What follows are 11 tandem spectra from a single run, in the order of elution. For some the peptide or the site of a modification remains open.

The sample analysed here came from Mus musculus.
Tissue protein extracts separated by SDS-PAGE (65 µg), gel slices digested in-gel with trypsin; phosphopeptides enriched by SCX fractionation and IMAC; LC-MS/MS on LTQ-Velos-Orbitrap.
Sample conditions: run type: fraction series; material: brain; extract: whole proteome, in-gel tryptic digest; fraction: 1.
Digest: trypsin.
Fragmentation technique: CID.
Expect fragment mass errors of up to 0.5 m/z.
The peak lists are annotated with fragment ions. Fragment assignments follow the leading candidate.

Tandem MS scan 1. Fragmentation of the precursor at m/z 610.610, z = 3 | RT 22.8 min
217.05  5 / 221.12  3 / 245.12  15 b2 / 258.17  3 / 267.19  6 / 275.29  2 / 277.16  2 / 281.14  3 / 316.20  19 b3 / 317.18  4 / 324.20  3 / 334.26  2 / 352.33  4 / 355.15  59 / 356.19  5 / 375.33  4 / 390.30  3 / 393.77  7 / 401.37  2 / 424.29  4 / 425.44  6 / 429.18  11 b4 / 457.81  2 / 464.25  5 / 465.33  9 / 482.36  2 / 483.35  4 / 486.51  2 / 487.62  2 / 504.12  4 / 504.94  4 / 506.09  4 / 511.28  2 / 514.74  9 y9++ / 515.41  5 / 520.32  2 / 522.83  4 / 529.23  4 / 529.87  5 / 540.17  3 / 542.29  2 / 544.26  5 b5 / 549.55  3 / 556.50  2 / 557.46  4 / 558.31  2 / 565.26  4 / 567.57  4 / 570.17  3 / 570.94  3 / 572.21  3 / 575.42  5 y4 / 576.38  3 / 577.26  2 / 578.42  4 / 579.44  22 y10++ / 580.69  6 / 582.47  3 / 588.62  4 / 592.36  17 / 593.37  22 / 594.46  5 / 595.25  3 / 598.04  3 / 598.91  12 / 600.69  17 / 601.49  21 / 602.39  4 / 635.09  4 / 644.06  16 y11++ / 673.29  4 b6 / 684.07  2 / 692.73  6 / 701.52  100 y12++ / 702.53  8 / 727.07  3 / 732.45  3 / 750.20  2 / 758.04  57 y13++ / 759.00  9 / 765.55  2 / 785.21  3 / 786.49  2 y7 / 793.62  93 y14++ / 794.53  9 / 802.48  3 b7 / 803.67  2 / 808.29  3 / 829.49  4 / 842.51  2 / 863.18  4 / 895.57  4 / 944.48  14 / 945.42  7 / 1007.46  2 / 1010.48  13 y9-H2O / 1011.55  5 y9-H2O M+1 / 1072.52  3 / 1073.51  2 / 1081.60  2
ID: DEALDEENKPGGQQD[Carbamidomethyl]K
How sure: low

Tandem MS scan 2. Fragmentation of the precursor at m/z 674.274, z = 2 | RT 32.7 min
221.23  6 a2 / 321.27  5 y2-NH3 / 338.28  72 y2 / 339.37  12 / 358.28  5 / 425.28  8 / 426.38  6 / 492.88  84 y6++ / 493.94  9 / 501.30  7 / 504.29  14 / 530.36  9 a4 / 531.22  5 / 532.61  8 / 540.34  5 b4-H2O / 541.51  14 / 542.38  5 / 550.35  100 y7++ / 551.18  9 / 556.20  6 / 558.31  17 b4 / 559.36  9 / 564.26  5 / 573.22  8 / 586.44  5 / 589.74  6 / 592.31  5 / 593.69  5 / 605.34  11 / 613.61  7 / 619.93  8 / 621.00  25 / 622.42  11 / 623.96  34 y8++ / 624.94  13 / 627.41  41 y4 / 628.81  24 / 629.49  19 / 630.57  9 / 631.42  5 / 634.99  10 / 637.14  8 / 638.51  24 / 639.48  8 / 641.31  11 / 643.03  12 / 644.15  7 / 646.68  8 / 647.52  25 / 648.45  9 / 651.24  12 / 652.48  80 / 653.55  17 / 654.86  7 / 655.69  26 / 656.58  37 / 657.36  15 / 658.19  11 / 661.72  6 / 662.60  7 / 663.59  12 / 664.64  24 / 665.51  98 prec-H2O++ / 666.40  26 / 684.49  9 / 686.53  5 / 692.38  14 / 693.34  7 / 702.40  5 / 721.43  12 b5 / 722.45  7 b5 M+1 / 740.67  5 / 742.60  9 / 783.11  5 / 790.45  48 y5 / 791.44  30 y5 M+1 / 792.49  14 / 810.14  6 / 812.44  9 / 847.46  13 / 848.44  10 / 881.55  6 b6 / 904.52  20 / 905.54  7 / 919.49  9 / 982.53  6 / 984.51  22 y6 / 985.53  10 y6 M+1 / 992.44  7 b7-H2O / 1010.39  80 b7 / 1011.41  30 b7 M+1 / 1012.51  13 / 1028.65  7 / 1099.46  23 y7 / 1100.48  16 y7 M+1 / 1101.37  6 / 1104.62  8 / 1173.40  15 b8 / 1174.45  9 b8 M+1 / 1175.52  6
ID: TFDH[Carbamidomethyl]YC[Carbamidomethyl]EYR
How sure: moderate

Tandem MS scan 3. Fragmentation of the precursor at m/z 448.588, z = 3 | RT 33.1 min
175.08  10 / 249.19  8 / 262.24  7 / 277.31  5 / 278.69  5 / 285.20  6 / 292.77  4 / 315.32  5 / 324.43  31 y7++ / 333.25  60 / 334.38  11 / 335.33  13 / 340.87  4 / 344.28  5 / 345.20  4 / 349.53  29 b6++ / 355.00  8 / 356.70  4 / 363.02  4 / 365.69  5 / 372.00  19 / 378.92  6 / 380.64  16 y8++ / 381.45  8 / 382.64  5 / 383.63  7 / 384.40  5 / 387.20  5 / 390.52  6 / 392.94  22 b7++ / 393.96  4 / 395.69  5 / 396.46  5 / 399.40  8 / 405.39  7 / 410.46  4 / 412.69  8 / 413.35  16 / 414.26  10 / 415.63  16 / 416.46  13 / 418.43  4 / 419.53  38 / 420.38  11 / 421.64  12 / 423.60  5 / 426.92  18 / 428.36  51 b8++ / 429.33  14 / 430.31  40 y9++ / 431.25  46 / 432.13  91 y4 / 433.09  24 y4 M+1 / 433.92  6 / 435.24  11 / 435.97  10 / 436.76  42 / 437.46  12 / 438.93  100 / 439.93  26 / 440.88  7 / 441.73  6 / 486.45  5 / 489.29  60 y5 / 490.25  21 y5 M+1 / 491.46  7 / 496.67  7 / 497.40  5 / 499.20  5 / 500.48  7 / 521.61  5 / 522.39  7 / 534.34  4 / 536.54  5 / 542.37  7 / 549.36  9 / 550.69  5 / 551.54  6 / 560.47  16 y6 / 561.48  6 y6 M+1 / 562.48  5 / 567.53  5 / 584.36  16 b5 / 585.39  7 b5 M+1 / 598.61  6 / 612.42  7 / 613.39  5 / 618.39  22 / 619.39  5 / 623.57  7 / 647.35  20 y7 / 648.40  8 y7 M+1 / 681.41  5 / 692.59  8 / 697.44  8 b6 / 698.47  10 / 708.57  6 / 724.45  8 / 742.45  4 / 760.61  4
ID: GKE[Carbamidomethyl]IVLSAGSTPK
How sure: very low
Lower-ranked matches: GK[Carbamidomethyl]EIVLSAGSTPK (very low); [Carbamidomethyl]-GKEIVLSAGSTPK (very low)
Positional isomers that this scan does not fully resolve.

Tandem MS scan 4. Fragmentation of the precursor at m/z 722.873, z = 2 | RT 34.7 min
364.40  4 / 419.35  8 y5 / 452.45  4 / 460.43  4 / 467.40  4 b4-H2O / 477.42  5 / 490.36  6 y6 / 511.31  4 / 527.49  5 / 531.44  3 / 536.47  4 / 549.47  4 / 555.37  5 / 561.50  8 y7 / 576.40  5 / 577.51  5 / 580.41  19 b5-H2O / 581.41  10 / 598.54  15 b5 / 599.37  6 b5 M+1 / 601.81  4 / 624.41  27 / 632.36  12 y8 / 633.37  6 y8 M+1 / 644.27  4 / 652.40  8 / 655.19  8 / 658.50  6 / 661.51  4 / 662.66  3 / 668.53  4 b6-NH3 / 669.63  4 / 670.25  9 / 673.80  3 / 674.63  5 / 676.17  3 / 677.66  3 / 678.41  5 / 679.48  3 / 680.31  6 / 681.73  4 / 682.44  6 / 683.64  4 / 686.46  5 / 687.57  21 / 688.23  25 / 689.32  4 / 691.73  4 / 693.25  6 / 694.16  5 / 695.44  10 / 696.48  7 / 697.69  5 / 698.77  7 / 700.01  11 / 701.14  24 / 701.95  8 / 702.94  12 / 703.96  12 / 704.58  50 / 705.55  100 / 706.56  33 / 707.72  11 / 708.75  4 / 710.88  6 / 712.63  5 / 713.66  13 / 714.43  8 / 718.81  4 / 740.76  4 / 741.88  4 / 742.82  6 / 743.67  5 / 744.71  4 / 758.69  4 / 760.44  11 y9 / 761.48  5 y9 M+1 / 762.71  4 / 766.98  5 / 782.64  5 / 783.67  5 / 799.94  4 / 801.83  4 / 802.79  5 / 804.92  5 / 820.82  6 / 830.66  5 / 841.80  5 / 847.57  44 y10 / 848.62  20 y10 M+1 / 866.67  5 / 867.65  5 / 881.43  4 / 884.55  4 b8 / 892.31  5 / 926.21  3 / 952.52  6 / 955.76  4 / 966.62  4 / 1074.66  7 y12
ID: Q[Deamidated]LQNISQAAASGGAK
How sure: moderate
Lower-ranked matches: QLQ[Deamidated]NISQAAASGGAK (very low); QLQN[Deamidated]ISQAAASGGAK (very low)
Positional isomers that this scan does not fully resolve.

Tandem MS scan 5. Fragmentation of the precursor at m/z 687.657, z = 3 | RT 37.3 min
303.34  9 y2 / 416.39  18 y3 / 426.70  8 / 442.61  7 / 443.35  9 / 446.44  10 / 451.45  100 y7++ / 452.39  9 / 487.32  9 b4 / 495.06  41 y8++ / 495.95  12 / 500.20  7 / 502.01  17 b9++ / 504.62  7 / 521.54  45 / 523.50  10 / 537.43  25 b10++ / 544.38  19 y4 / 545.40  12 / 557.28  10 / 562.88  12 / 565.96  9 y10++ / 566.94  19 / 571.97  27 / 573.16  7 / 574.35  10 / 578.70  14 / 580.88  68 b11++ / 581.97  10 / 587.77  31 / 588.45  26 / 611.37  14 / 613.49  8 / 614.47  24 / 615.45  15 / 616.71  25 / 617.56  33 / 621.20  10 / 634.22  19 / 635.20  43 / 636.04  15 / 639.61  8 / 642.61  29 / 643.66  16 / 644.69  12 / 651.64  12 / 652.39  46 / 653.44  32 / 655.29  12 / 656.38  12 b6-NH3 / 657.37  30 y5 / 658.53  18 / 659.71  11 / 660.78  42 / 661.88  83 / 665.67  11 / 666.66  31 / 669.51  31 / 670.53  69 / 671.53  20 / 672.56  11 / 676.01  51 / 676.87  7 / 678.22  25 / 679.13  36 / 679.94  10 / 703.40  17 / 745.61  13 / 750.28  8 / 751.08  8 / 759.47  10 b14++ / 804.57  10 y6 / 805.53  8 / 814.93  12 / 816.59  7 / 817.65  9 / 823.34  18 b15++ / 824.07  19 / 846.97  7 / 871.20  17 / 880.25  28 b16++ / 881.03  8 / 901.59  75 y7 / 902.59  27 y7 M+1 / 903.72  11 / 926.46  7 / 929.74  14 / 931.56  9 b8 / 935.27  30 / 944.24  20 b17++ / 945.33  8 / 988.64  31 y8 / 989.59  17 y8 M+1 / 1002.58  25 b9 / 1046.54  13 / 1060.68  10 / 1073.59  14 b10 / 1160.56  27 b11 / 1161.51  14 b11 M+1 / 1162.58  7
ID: [Carbamidomethyl]-GKEDEGEEAASPM[Oxidation]LQIQR
How sure: very low
Lower-ranked matches: GKED[Carbamidomethyl]EGEEAASPM[Oxidation]LQIQR (very low); GKE[Carbamidomethyl]DEGEEAASPM[Oxidation]LQIQR (very low); GKEDE[Carbamidomethyl]GEEAASPM[Oxidation]LQIQR (very low)
Positional isomers that this scan does not fully resolve.

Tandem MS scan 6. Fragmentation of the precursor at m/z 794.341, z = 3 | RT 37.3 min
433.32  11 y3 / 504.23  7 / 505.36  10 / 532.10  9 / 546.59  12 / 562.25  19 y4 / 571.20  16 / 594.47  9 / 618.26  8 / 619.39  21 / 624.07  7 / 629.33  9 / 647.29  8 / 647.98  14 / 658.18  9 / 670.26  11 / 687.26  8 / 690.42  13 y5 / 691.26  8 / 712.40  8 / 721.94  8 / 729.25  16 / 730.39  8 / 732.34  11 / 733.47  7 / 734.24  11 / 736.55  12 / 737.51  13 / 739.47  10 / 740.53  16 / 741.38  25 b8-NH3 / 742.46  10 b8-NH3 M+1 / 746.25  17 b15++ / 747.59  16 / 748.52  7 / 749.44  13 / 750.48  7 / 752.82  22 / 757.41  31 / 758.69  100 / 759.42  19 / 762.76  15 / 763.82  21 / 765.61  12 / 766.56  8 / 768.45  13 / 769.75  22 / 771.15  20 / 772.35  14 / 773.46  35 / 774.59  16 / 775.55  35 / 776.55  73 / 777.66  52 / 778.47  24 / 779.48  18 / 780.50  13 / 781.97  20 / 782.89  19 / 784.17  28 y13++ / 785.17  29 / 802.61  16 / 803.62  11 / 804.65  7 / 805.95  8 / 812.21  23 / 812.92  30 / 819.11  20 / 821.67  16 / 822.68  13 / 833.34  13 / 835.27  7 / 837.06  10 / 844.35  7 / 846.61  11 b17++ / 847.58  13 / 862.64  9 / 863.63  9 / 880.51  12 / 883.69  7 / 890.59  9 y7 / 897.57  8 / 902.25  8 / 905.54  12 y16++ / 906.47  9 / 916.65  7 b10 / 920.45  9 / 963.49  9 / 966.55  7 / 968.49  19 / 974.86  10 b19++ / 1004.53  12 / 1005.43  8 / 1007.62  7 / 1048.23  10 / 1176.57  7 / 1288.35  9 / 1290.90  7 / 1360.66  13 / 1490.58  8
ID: LN[Deamidated]QSGASVGTDEESDVTQEEER
How sure: very low
Lower-ranked matches: LNQSGASVGTDEESDVTQEEER picked at isotope +1 (very low); LNQ[Deamidated]SGASVGTDEESDVTQEEER (very low)

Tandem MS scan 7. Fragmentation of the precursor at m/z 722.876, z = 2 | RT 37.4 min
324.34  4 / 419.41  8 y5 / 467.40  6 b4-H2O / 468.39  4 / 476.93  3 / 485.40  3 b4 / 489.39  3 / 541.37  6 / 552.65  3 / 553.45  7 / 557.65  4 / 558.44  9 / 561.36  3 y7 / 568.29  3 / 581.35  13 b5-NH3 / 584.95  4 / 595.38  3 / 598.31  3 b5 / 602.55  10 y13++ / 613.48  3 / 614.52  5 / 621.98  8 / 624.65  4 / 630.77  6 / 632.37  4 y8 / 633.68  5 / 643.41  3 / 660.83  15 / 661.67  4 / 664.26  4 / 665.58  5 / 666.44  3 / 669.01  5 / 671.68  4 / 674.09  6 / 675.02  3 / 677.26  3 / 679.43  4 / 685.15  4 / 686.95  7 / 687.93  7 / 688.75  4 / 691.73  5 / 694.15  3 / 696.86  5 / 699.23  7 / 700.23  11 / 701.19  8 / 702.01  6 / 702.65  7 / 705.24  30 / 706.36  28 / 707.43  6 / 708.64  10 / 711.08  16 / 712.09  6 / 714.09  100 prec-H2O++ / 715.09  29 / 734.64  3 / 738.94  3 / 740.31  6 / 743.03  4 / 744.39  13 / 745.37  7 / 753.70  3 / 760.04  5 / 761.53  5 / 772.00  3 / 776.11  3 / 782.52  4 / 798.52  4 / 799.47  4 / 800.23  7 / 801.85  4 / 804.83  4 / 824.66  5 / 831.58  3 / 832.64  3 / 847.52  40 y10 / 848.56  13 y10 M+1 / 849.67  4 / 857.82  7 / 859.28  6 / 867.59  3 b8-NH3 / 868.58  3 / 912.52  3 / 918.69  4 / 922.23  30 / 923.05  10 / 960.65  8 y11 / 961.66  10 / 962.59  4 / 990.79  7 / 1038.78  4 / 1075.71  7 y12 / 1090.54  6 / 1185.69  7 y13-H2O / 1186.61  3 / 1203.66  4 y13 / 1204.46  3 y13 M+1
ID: QLQN[Deamidated]ISQAAASGGAK
How sure: high
Lower-ranked matches: QLQ[Deamidated]NISQAAASGGAK (very low)
Positional isomers that this scan does not fully resolve.
Chemical formula: C59H101N19O23 | Calculated mass: 1443.7318 Da | Cleavages seen: 7 of 14

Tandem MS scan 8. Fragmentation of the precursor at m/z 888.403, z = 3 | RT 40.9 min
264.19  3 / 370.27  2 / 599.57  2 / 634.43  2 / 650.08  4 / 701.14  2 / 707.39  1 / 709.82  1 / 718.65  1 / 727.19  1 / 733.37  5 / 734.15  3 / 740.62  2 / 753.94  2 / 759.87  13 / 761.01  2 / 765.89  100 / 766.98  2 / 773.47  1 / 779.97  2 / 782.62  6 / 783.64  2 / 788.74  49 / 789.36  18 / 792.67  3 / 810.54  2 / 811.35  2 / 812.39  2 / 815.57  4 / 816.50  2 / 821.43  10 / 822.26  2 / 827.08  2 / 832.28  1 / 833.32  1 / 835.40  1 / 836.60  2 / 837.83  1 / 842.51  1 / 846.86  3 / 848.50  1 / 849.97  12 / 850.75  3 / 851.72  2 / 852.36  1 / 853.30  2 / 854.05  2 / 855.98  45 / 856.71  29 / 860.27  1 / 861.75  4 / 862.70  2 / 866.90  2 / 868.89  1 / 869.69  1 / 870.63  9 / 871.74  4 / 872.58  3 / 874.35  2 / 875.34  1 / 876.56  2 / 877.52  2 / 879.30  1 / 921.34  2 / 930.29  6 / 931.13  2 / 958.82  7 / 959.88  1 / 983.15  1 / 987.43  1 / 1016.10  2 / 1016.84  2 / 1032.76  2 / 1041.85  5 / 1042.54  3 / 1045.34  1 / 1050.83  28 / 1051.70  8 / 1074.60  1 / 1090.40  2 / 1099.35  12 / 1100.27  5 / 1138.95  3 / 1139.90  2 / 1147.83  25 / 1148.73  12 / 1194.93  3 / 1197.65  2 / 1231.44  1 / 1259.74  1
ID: no confident match

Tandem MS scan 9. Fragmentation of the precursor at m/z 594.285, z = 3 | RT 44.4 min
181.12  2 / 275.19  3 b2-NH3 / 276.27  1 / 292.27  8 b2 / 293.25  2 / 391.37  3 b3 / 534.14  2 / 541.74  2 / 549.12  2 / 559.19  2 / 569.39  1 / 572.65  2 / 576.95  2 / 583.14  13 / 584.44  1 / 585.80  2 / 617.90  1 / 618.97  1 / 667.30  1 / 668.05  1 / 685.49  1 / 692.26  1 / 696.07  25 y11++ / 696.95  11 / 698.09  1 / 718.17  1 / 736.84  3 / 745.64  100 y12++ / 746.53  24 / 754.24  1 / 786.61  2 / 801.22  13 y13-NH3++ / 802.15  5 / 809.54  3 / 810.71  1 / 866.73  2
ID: YQVGVHYELTE[Carbamidomethyl]EEK
How sure: very low
Lower-ranked matches: YQVGVHYELTEE[Carbamidomethyl]EK (very low); YQVGVHYE[Carbamidomethyl]LTEEEK (very low); YQVGVH[Carbamidomethyl]YELTEEEK (very low)
Positional isomers that this scan does not fully resolve.

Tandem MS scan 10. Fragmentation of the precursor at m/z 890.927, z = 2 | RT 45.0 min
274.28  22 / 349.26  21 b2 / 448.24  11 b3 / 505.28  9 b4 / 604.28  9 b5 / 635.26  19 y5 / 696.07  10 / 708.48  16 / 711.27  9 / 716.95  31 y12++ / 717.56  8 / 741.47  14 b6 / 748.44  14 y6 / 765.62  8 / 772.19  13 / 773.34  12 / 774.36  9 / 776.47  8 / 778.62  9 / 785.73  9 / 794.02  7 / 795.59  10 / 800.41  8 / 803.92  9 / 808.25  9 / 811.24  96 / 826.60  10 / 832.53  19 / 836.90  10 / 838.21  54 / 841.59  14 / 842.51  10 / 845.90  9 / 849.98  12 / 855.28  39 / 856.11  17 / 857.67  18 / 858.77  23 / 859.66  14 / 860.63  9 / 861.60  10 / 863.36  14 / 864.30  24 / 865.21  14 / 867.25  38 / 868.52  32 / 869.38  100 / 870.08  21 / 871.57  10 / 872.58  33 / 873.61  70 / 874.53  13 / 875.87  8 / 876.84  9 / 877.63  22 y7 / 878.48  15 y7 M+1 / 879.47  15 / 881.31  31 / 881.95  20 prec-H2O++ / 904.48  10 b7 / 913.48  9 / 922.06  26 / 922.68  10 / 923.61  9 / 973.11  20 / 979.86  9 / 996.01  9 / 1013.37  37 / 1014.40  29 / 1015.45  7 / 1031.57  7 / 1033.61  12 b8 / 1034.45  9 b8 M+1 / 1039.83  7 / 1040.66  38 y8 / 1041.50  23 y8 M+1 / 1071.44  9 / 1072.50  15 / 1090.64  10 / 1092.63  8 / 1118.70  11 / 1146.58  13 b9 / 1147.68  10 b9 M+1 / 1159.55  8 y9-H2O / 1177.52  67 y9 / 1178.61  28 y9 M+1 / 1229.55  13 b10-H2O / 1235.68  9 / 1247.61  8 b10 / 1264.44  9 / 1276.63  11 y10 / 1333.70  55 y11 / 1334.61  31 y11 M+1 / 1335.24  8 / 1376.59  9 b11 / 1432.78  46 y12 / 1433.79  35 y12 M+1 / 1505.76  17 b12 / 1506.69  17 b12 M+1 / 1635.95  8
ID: [Carbamidomethyl]-YQVGVHYELTEEEK
How sure: moderate

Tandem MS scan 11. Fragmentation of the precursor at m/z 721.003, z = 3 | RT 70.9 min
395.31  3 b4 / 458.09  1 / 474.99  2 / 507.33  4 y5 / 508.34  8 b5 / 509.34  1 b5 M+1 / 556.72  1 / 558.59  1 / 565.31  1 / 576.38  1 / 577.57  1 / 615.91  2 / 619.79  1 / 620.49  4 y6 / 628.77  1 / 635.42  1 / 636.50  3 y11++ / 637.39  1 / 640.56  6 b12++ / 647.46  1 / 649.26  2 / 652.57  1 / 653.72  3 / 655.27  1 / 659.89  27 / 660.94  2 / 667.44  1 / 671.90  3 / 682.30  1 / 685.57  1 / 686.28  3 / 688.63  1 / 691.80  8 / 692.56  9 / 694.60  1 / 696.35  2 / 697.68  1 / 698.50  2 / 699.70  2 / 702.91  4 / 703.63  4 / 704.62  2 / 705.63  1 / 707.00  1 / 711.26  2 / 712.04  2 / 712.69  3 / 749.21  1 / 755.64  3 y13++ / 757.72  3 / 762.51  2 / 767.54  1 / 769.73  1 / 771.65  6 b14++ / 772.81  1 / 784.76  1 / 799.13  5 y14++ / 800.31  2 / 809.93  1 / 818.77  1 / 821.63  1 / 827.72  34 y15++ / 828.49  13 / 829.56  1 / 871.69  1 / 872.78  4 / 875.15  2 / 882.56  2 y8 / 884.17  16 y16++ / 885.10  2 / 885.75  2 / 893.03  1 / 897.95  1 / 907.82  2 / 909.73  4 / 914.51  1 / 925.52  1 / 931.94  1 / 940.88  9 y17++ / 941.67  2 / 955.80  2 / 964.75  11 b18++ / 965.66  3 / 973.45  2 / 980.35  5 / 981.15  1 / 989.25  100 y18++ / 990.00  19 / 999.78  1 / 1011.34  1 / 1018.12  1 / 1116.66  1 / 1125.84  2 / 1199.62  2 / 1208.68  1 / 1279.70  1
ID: SPPLLGSESPYEDFLSADSK with a sodium ion in place of a proton (+21.982 Da) (unlocalised)
How sure: high